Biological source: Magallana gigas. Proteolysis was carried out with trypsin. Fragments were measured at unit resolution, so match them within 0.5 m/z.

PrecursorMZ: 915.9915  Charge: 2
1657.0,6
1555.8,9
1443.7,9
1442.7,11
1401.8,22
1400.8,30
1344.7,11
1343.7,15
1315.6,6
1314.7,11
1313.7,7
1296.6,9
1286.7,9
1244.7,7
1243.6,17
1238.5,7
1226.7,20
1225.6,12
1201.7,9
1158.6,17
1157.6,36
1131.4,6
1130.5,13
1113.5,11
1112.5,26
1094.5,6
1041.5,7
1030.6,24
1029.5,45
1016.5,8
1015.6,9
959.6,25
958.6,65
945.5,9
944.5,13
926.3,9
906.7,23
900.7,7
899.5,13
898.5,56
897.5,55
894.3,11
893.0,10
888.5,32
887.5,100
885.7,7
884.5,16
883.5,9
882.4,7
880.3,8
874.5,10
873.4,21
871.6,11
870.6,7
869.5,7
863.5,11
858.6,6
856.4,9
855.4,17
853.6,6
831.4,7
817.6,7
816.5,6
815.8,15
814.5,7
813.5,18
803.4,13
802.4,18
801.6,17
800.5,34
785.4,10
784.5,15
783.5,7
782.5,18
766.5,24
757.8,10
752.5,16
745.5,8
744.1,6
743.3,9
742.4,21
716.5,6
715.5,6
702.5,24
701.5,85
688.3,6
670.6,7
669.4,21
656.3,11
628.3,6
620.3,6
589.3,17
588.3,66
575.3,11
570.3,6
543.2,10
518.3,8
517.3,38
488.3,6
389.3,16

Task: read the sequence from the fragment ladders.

Precursor m/z = 915.9915, charge = 2+, neutral mass = 1829.968 Da.

y-ion ladder, read starting at the C-terminus, from H2O plus a proton (19.018):
y? 389.3: +370.3 = an unresolved gap
y? 517.3: +128.0 = K/Q
y? 588.3: +71.0 = A
y? 701.5: +113.2 = L/I
y? 800.5: +99.0 = V
y? 887.5: +87.0 = S
y? 958.6: +71.1 = A
y? 1029.5: +70.9 = A
y? 1157.6: +128.1 = K/Q
y? 1286.7: +129.1 = E
y? 1343.7: +57.0 = G
y? 1400.8: +57.1 = G
From: last y ion; to: whole peptide (MH+); difference: 430.2 = an unresolved gap

Reading from the N-terminal end, the b series starts at a proton (1.007):
b? 488.3: +487.3 = an unresolved gap
b? 802.4: +314.1 = perhaps K/Q + W (order unknown)
b? 873.4: +71.0 = A
b? 944.5: +71.1 = A
b? 1130.5: +186.0 = perhaps W, or A + D, or E + G, or S + V (order unknown)
b? 1243.6: +113.1 = L/I
b? 1314.7: +71.1 = A
b? 1442.7: +128.0 = K/Q
b? 1555.8: +113.1 = L/I
b? 1657.0: +101.2 = T
Last b ion to whole peptide (MH+, less water): 156.0 = R

Together the steps give {430.2}GGE(K/Q)AASVLA(K/Q)LTR, with each open stretch written as its mass. Each L may be isoleucine.

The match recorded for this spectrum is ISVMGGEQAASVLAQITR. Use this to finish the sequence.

430.2: ISVM, 430.225 by calculation
The whole peptide comes to 1829.967 Da, against 1829.968 measured.

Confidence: secure
Fragment ions: 887.5 = y8 | 701.5 = y6 | 588.3 = y5 | 958.6 = y9 | 1029.5 = y10 | 517.3 = y4 | 1157.6 = y11 | 800.5 = y7 | 888.5 = y8 isotope | 1400.8 = y14 | 1112.5 = b12-H2O | 959.6 = y9 isotope | 766.5 = y15++ | 702.5 = y6 isotope | 1030.6 = y10 isotope | 1401.8 = y14 isotope | 873.4 = b9 | 1226.7 = b13-NH3 | 782.5 = y7-H2O | 802.4 = b8 | 855.4 = b9-H2O | 801.6 = y7 isotope | 589.3 = y5 isotope | 1243.6 = b13 | 1158.6 = y11 isotope | 389.3 = y3 | 1343.7 = y13 | 944.5 = b10 | 1130.5 = b12 | 1225.6 = b13-H2O | 1314.7 = b14 | 656.3 = b7-H2O | 1442.7 = b15 | 1344.7 = y13 isotope | 874.5 = b9 isotope | 1286.7 = y12 | 1555.8 = b16 | 1443.7 = b15 isotope | 856.4 = b9-H2O isotope | 1296.6 = b14-H2O | 945.5 = b10 isotope | 518.3 = y4 isotope | 1244.7 = b13 isotope | 870.6 = y8-NH3 | 869.5 = y8-H2O | 488.3 = b5 | 1657.0 = b17 | 1315.6 = b14 isotope | 1131.4 = b12 isotope